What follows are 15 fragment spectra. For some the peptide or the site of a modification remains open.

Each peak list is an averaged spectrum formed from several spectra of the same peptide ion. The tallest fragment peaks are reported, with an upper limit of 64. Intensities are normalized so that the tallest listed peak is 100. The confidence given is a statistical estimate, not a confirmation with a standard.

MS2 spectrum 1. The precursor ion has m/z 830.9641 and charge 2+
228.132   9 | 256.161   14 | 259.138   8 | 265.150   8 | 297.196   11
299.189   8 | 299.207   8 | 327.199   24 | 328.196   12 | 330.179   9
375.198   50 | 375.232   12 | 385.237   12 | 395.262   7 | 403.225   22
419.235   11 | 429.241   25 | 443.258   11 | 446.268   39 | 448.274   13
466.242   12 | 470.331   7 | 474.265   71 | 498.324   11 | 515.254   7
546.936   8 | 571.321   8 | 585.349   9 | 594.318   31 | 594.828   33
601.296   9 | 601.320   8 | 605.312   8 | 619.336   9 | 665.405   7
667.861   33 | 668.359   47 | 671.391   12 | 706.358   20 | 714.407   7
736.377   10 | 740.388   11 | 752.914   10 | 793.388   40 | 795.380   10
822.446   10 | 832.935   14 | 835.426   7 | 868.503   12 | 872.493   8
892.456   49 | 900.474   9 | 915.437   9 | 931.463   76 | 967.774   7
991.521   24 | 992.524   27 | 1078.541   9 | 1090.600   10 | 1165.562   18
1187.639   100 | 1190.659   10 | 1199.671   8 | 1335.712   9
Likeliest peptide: VGVAFPVVVSTWPFR
P(correct): 99%
Lower-ranked matches: n/a
Chemical formula: C82H121N19O18; Calculated monoisotopic mass: 1659.9137 Da
Interpreted peaks:
- int. GVA, 228.132
- b3, 256.161
- a4, 299.207
- b4, 327.199
- b4 iso1, 328.196
- int. GVAF, 375.198
- int. VVVS, 385.237
- int. PVVV, 395.262
- y3, 419.235
- int. FPVV, 443.258
- a5, 446.268
- b5, 474.265
- b6, 571.321
- y10++, 594.318
- y10++ iso1, 594.828
- y4, 605.312
- y11++, 667.861
- y11++ iso1, 668.359
- y5, 706.358
- y13++, 752.914
- y6, 793.388
- prec-NH3++, 822.446
- y7, 892.456
- y8, 991.521
- y8 iso1, 992.524
- y9, 1090.600
- y10, 1187.639

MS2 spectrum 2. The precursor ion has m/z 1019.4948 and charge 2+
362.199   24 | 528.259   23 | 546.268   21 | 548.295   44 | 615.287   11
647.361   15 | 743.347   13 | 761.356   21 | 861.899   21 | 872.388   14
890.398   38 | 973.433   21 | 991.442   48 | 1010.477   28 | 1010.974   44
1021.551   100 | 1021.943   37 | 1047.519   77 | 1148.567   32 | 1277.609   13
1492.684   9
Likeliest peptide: TTITESQETPSSEVSVNTK
P(correct): 90%
Lower-ranked matches: n/a
Chemical formula: C83H140N22O37; Calculated monoisotopic mass: 2036.9750 Da
Interpreted peaks:
- y3, 362.199
- b5-H2O, 528.259
- b5, 546.268
- y5, 548.295
- b6-H2O, 615.287
- y6, 647.361
- b7-H2O, 743.347
- b7, 761.356
- y16++, 861.899
- b8-H2O, 872.388
- b8, 890.398
- b9-H2O, 973.433
- b9, 991.442
- prec-H2O++, 1010.477
- prec-NH3++, 1010.974
- y10, 1047.519
- y11, 1148.567
- y12, 1277.609
- y14, 1492.684

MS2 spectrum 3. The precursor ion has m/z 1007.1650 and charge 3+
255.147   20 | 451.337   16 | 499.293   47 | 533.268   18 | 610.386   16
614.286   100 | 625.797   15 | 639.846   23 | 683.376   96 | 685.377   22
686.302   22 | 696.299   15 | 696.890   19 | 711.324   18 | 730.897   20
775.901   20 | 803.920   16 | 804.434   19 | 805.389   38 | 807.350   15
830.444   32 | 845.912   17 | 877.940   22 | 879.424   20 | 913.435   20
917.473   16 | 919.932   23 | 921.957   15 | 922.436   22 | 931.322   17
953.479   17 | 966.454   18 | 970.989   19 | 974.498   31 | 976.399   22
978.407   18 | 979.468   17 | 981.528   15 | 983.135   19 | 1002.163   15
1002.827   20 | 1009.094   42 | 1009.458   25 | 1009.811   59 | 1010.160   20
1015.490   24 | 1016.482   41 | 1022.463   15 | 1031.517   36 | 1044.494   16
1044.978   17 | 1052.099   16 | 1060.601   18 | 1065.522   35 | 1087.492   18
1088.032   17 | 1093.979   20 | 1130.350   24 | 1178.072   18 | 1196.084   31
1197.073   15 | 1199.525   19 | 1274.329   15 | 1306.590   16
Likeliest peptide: WLDAQPPASVVLLC(+57.02)FGSM(+15.99)GGSFPSPQVR
P(correct): 90%
Lower-ranked matches: n/a
Chemical formula: C136H207N35O39S2; Calculated monoisotopic mass: 3018.4732 Da
Interpreted peaks:
- y4, 499.293
- b5, 614.286
- y6, 683.376
- y7, 830.444
- b8, 879.424
- y8, 917.473
- y17-NH3++, 919.932
- b9, 966.454
- y9, 974.498
- y10, 1031.517
- b10, 1065.522

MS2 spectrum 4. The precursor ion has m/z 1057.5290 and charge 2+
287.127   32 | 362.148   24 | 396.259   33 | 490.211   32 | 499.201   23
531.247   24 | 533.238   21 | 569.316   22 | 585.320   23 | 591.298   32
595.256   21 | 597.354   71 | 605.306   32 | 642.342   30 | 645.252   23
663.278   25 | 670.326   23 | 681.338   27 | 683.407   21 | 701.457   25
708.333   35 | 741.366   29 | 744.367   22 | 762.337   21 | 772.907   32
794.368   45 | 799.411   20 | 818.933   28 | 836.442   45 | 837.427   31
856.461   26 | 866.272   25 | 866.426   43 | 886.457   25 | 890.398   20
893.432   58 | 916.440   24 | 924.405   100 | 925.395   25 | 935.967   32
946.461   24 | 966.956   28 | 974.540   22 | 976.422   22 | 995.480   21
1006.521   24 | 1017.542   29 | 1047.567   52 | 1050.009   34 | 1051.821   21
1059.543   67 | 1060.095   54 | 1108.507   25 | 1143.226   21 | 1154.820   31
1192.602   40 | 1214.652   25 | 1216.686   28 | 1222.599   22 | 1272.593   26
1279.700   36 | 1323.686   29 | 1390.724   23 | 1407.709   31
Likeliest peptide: YMADILSVLALTM(+15.99)SVEGER
P(correct): 90%
Lower-ranked matches: n/a
Chemical formula: C91H152N22O31S2; Calculated monoisotopic mass: 2113.0435 Da
Interpreted peaks:
- y2-NH3, 287.127
- y4, 490.211
- b7, 794.368
- y16-NH3++, 866.426
- b8, 893.432
- y8, 924.405
- y8 iso1, 925.395
- y18-H2O++, 966.956
- b9, 1006.521
- b10-H2O, 1059.543
- y10, 1108.507
- y13, 1407.709

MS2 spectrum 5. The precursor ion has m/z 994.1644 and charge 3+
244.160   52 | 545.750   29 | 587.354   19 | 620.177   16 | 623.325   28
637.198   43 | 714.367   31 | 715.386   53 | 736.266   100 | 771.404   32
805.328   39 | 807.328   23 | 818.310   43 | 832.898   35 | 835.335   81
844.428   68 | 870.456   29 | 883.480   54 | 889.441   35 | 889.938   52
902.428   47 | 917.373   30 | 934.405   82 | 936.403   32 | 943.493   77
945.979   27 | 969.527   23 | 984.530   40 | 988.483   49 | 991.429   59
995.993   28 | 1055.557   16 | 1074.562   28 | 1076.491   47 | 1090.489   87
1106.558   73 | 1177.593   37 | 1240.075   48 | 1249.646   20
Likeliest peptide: YNDEDVVVGVILGTGSNAAYVEEASAIPK
P(correct): 99%
Lower-ranked matches: n/a
Chemical formula: C131H206N32O47; Calculated monoisotopic mass: 2979.4713 Da
Interpreted peaks:
- y2, 244.160
- b5-NH3, 620.177
- b5, 637.198
- y7, 715.386
- b6, 736.266
- a7, 807.328
- b7-NH3, 818.310
- y17++, 832.898
- b7, 835.335
- y8, 844.428
- y18++, 889.441
- y18++ iso1, 889.938
- b8-NH3, 917.373
- b8, 934.405
- y9, 943.493
- y19++, 945.979
- prec-NH3+++, 988.483
- b9, 991.429
- b10, 1090.489
- y10, 1106.558
- y11, 1177.593

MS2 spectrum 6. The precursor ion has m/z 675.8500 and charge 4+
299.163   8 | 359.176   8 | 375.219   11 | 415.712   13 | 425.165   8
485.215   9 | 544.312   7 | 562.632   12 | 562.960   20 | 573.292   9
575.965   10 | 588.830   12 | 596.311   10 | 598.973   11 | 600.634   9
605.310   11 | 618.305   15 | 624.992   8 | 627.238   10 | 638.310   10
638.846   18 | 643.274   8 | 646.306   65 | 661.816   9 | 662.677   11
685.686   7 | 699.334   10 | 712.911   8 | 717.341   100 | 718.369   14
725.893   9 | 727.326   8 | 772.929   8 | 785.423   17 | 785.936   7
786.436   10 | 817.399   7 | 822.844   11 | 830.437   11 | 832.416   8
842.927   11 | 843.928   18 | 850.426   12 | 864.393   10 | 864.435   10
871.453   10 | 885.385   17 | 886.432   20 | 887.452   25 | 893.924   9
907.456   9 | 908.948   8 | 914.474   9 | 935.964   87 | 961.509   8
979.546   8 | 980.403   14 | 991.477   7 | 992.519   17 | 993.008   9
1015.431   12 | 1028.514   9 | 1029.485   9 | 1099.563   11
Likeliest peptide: VPKPWQN(+0.98)KPLSFFNEGLADELNR
P(correct): 50%
Lower-ranked matches: VPKPWQNKPLSFFN(+0.98)EGLADELNR (20%); VPKPWQ(+0.98)NKPLSFFNEGLADELNR (15%)
The site of the modification is ambiguous.
Interpreted peaks (first sequence):
- y6++, 359.176
- y7++, 415.712
- b15+++, 605.310
- b11++, 638.846
- y5, 646.306
- b18+++, 685.686
- y6-H2O, 699.334
- y6, 717.341
- b6-H2O, 718.369
- b13++, 785.936
- b13++ iso1, 786.436
- y7, 830.437
- b14++, 842.927
- y8, 887.452
- b15++, 907.456
- b16++, 935.964
- b8-H2O, 961.509
- b8, 979.546
- b17++, 992.519
- b17++ iso1, 993.008

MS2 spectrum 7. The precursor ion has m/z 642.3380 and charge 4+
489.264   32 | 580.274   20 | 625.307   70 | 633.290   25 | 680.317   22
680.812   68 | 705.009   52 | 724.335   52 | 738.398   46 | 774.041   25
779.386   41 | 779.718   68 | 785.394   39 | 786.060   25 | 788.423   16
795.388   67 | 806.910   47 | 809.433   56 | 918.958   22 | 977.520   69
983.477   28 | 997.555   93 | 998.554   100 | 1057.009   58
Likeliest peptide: VIQIFESHPSLHSNPAALSEYVK
P(correct): 90%
Lower-ranked matches: n/a
Chemical formula: C117H180N30O35; Calculated monoisotopic mass: 2565.3227 Da
Interpreted peaks:
- y9++, 489.264
- y5, 625.307
- y19+++, 705.009
- y6, 738.398
- y21+++, 785.394
- y15++, 806.910
- y7, 809.433
- y17++, 918.958
- y9, 977.520
- y18++, 983.477
- y19++, 1057.009

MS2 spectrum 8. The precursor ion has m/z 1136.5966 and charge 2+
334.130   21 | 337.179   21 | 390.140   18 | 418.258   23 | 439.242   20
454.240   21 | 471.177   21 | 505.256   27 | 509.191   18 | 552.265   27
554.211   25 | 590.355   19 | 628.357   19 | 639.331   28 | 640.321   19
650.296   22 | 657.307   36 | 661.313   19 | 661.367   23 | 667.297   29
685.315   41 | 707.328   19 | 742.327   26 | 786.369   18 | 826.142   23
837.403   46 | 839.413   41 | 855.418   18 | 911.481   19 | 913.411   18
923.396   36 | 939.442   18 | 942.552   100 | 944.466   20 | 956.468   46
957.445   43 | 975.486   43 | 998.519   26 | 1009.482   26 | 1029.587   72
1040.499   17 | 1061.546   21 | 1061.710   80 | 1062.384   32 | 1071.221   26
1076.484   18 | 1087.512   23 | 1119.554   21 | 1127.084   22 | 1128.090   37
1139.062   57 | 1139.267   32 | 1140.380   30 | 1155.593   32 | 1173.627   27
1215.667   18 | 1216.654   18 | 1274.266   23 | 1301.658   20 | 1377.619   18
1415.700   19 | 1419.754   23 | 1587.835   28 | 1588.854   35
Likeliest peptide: YSTYGIGLTTWSPLASGVLTGK
P(correct): 90%
Lower-ranked matches: n/a
Chemical formula: C105H162N24O32; Calculated monoisotopic mass: 2271.1787 Da
Interpreted peaks:
- b3-H2O, 334.130
- y4, 418.258
- b5-H2O, 554.211
- y7, 661.367
- b6-H2O, 667.297
- b6, 685.315
- b7, 742.327
- b8-H2O, 837.403
- b8, 855.418
- y10, 942.552
- b9, 956.468
- y11, 1029.587
- prec-NH3++, 1128.090
- y12, 1215.667
- y12 iso1, 1216.654
- y16, 1587.835
- y16 iso1, 1588.854

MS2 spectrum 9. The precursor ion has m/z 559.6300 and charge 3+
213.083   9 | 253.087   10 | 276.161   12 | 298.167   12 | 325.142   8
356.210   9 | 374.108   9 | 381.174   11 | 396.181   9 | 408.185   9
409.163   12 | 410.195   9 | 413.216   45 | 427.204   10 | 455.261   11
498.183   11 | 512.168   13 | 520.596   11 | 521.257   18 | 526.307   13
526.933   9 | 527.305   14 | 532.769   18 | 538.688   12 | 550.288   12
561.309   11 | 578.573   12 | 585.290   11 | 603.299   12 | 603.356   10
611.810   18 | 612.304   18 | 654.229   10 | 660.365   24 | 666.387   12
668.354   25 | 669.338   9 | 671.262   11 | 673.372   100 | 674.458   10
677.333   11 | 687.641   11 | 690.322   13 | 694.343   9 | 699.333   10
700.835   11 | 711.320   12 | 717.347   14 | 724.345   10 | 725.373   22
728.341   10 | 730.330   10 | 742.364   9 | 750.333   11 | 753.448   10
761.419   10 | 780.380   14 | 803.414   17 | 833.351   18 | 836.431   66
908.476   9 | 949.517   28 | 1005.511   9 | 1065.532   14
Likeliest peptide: VQNLSADLYFLHTR
P(correct): 99%
Lower-ranked matches: n/a
Chemical formula: C76H117N21O22; Calculated monoisotopic mass: 1675.8682 Da
Interpreted peaks:
- y2, 276.161
- b3-NH3, 325.142
- y6-NH3++, 410.195
- y3, 413.216
- b4, 455.261
- y4, 526.307
- y8++, 532.769
- y10-NH3++, 603.299
- y10++, 611.810
- y10++ iso1, 612.304
- y11++, 668.354
- y5, 673.372
- b7-NH3, 711.320
- y12++, 725.373
- b7, 728.341
- y13-H2O++, 780.380
- y6, 836.431
- y7, 949.517

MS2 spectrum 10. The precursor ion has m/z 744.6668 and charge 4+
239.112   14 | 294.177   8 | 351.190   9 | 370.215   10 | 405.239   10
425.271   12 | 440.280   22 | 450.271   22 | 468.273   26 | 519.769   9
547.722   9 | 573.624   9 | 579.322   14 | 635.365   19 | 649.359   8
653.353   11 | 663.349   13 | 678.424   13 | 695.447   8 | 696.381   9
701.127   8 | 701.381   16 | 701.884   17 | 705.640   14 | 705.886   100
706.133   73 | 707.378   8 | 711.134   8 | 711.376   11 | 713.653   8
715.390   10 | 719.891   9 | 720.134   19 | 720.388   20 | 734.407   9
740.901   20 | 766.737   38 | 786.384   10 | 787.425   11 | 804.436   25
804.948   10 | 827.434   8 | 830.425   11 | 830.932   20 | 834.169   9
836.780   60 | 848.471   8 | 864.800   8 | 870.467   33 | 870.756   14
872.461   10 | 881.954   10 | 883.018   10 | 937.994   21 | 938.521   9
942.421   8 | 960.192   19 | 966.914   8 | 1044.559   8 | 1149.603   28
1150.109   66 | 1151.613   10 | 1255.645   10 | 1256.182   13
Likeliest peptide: VGPITPLPDLVTIHTPKEEDELRPPVL
P(correct): 90%
Lower-ranked matches: n/a
Chemical formula: C136H223N33O41; Calculated monoisotopic mass: 2974.6379 Da
Interpreted peaks:
- int. PPV, 294.177
- y4, 425.271
- a5, 440.280
- b5-H2O, 450.271
- b5, 468.273
- int. PLPDLV, 635.365
- b7, 678.424
- y25++++, 705.640
- y12++, 711.376
- y26++++, 719.891
- y26++++ iso1, 720.134
- y26++++ iso2, 720.388
- y20+++, 766.737
- y21+++, 804.436
- y14++, 830.425
- y14++ iso1, 830.932
- y22+++, 836.780
- y23+++, 870.467
- b9-H2O, 872.461
- y8, 938.521
- y20++, 1149.603
- y20++ iso1, 1150.109

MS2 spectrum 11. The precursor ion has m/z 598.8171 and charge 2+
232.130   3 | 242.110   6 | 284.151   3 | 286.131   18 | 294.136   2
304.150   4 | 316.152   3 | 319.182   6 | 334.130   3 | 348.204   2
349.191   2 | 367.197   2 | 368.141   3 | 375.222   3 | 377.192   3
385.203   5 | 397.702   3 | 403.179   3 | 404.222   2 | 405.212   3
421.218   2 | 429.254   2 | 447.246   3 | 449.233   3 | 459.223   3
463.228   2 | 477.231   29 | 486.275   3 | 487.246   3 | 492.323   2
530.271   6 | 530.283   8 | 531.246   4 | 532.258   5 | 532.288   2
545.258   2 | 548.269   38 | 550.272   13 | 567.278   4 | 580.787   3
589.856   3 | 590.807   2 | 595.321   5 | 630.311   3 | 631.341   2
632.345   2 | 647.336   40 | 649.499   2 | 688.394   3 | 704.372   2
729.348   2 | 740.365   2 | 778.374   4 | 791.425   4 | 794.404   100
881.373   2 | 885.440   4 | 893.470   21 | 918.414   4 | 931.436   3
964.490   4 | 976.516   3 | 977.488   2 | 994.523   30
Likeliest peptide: TTTVFVAGSTGR
P(correct): 99%
Lower-ranked matches: n/a
Chemical formula: C51H85N15O18; Calculated monoisotopic mass: 1195.6197 Da
Interpreted peaks:
- y2, 232.130
- b3-H2O, 286.131
- b3, 304.150
- y3-NH3, 316.152
- b4-H2O, 385.203
- y8++, 397.702
- y4-NH3, 403.179
- y9++, 447.246
- int. TTVF, 449.233
- y5-H2O, 459.223
- y5, 477.231
- y6-H2O, 530.271
- y6-NH3, 531.246
- b5-H2O, 532.288
- y6, 548.269
- b5, 550.272
- y7-NH3, 630.311
- b6-H2O, 631.341
- y7, 647.336
- y8, 794.404
- y9, 893.470
- y10-H2O, 976.516
- y10-NH3, 977.488
- y10, 994.523

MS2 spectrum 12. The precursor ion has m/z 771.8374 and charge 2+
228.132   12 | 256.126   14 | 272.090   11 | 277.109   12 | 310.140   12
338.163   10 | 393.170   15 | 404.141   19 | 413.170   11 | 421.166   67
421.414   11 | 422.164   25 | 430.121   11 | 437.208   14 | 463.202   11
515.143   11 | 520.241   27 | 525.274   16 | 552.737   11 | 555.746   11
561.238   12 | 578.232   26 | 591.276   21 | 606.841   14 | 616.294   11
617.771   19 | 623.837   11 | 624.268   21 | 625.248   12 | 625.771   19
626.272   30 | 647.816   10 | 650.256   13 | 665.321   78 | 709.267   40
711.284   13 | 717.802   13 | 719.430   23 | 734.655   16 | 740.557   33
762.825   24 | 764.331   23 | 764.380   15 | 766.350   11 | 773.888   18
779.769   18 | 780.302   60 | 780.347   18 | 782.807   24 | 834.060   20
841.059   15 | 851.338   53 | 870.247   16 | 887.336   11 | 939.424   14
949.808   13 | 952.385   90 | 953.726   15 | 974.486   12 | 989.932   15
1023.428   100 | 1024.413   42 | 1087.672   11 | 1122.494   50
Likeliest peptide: YEQVATAAMDC(+57.02)QR
P(correct): 99%
Lower-ranked matches: n/a
Chemical formula: C62H99N19O23S2; Calculated monoisotopic mass: 1541.6603 Da
Interpreted peaks:
- int. QV, 228.132
- a3, 393.170
- b3-NH3, 404.141
- b3, 421.166
- b3 iso1, 422.164
- y3, 463.202
- b4, 520.241
- y10-H2O++, 552.737
- y4, 578.232
- b5, 591.276
- y11++, 625.771
- y5, 709.267
- prec-H2O++, 762.825
- y6, 780.302
- y7, 851.338
- y8, 952.385
- y9, 1023.428
- y10, 1122.494

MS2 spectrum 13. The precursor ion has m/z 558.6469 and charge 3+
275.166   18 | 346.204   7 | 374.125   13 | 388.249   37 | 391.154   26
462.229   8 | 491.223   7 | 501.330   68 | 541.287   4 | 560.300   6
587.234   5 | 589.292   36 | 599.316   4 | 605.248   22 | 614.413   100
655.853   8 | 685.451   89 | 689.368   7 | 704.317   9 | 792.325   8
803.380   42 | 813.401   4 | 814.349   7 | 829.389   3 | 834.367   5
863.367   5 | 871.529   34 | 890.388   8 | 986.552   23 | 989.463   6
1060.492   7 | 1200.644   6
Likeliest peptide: VVFQDVDWALLIGAK
P(correct): 99%
Lower-ranked matches: n/a
Chemical formula: C80H124N18O21; Calculated monoisotopic mass: 1672.9188 Da
Interpreted peaks:
- y3, 275.166
- b3, 346.204
- y4, 388.249
- int. FQD, 391.154
- y5, 501.330
- b5, 589.292
- y6, 614.413
- y12-H2O++, 655.853
- y7, 685.451
- b7, 803.380
- y8, 871.529
- y9, 986.552
- b8, 989.463
- b9, 1060.492
- y11, 1200.644

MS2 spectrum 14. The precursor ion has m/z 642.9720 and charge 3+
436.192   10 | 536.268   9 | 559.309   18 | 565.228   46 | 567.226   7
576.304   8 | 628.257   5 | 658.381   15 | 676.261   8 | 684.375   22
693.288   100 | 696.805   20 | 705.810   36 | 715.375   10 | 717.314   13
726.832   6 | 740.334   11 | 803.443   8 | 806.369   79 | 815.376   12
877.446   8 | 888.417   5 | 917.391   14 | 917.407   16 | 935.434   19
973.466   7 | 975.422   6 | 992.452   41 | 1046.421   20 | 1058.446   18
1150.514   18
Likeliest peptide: TVASASPYGTWLQEC(+57.02)TR
P(correct): 90%
Lower-ranked matches: n/a
Chemical formula: C83H127N23O28S; Calculated monoisotopic mass: 1925.8942 Da
Interpreted peaks:
- y3, 436.192
- y4, 565.228
- y5-NH3, 676.261
- y5, 693.288
- y11-H2O++, 696.805
- y11++, 705.810
- y12-H2O++, 740.334
- y6, 806.369
- b10, 935.434
- y7-NH3, 975.422
- y7, 992.452
- y9, 1150.514

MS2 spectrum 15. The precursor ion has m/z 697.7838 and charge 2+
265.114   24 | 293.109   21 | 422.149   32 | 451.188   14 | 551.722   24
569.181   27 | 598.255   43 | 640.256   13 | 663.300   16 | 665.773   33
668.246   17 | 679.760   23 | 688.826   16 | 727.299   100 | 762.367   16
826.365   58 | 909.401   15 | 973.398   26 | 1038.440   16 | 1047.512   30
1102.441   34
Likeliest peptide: YEEM(+15.99)VEFM(+15.99)ER
P(correct): 99%
Lower-ranked matches: n/a
Chemical formula: C59H87N13O22S2; Calculated monoisotopic mass: 1393.5530 Da
Interpreted peaks:
- a2, 265.114
- b2, 293.109
- b3, 422.149
- y3, 451.188
- y8++, 551.722
- b4, 569.181
- y4, 598.255
- a5, 640.256
- y5-CH4SO, 663.300
- prec-CH4SO++, 665.773
- b5, 668.246
- y5, 727.299
- y6-CH4SO, 762.367
- y6, 826.365
- y7-CH4SO, 909.401
- y7, 973.398
- y8-CH4SO, 1038.440
- y8, 1102.441

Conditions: Taxon: Zea mays. The fragmentation method was CID.